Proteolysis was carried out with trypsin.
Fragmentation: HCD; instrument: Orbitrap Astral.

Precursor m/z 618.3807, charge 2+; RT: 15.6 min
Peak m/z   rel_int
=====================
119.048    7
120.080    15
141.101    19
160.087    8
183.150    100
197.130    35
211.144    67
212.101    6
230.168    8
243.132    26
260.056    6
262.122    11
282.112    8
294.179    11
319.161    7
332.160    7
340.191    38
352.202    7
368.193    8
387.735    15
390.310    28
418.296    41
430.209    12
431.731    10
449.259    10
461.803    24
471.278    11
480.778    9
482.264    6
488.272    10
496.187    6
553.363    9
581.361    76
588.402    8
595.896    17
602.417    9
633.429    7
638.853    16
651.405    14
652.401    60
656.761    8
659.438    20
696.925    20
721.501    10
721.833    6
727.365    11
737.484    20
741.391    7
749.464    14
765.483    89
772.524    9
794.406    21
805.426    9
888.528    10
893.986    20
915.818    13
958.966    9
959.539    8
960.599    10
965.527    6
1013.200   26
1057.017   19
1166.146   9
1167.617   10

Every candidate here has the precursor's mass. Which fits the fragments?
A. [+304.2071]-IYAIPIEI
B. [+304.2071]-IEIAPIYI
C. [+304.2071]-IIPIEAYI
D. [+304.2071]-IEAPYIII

Answer: A, [+304.2071]-IYAIPIEI. Series b and y, matched ions: 5 for A, 1 for B, 1 for C and 1 for D.

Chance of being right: 90%
Fragment matches:
- y2-H2O, 243.132
- a1, 390.310
- b1, 418.296
- y4, 471.278
- a2, 553.363
- b2, 581.361
- b3, 652.401
- a4, 737.484
- b4, 765.483